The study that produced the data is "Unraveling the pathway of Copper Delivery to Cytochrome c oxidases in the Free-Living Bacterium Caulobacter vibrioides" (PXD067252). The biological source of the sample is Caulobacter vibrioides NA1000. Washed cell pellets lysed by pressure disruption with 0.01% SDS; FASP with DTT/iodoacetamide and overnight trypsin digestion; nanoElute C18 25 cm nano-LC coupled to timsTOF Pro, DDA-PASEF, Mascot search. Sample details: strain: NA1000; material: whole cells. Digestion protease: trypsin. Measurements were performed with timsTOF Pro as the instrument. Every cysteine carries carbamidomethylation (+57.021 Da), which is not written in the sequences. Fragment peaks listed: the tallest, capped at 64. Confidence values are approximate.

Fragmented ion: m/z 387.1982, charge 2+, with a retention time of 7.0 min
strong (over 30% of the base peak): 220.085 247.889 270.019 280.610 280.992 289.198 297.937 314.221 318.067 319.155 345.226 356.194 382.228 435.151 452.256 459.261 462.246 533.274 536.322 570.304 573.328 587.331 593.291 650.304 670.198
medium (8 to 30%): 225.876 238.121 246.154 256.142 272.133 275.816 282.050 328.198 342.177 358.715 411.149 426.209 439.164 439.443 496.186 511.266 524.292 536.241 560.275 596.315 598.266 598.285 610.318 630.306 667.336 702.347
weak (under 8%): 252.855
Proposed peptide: ADQNVAR
Probability correct: 99%
Calculated mass: 772.3828 Da
Mass error: -1.2 ppm
Matched intensity: 22%
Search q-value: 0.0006
Protein: TonB-dependent receptor SucA (CCNA_01194, A0A0H3C7C3)
Observed mass: 772.382 Da
Peaks accounted for:
246.154 y2
345.226 y3
459.261 y4
587.331 y5
702.347 y6
328.198 y3-17
570.304 y5-17
342.177 int. QNV